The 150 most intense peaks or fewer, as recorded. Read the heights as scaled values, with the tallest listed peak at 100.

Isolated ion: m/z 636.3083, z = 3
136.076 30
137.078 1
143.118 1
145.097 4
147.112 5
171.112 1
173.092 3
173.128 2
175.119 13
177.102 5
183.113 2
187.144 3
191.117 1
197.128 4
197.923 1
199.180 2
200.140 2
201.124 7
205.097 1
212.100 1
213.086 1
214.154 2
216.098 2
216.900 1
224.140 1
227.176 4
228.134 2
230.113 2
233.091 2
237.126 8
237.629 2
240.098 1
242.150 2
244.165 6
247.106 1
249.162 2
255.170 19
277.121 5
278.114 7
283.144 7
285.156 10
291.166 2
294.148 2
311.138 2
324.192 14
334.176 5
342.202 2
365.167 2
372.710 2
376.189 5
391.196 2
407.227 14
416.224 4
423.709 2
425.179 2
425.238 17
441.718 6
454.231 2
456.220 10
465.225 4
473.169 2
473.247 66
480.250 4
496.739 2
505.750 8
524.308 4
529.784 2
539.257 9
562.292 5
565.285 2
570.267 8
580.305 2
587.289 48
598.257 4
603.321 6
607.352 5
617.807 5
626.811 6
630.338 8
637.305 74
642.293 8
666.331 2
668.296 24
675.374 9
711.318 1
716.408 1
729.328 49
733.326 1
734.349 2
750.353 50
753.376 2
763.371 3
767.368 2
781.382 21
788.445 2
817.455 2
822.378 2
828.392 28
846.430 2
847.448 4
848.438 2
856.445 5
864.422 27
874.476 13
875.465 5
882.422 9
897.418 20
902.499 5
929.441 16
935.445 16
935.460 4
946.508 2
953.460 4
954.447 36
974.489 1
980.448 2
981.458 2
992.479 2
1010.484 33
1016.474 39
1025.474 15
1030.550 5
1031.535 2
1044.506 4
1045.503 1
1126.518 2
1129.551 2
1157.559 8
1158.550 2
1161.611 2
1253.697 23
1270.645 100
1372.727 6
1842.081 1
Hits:
  TASHAAELTAGFYNPSNR, confident, 99%
Molecular formula: C82H123N25O28
Calculated mass: 1905.8969 Da
Error: +3.2 ppm
Explained intensity: 43%
Bonds covered: 12 of 17
Order taken from the database: T1-A2, S3-A6, S16-N17
Annotated peaks: {"136.076": "imm(Y)", "137.078": "imm(Y) M+1", "145.097": "a2+", "173.092": "b2+", "175.119": "y1+", "177.102": "int GF-CO", "205.097": "int GF", "230.113": "int TAG", "237.126": "y4++", "237.629": "y4++ M+1", "278.114": "int YN", "283.144": "int FY-CO", "294.148": "y5++", "311.138": "int FY", "376.189": "y3+", "391.196": "b8++", "425.179": "int FYN", "441.718": "b9++", "456.220": "y4-NH3+", "473.247": "y4+", "496.739": "b11-H2O++", "505.750": "b11++", "539.257": "b6+", "570.267": "y5-NH3+", "587.289": "y5+", "668.296": "b7+", "733.326": "y6-NH3+", "750.353": "y6+", "763.371": "b8-H2O+", "781.382": "b8+", "864.422": "b9-H2O+", "882.422": "b9+", "897.418": "y7+", "935.460": "b10-H2O+", "953.460": "b10+", "954.447": "y8+", "992.479": "b11-H2O+", "1010.484": "b11+", "1025.474": "y9+", "1126.518": "y10+", "1157.559": "b12+"}

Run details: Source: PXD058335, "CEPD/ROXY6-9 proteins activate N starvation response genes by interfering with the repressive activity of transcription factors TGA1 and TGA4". The sample analysed here came from Arabidopsis thaliana. Sample conditions: strain: Col-0; material: root; treatment: biotin 150 µM, 1 h; extract: streptavidin pull-down of biotinylated proteins. The protease used was trypsin. What were the spectra measured on? Q Exactive HF. Processing: isotope clusters collapsed and converted to charge 1; other peaks left as measured.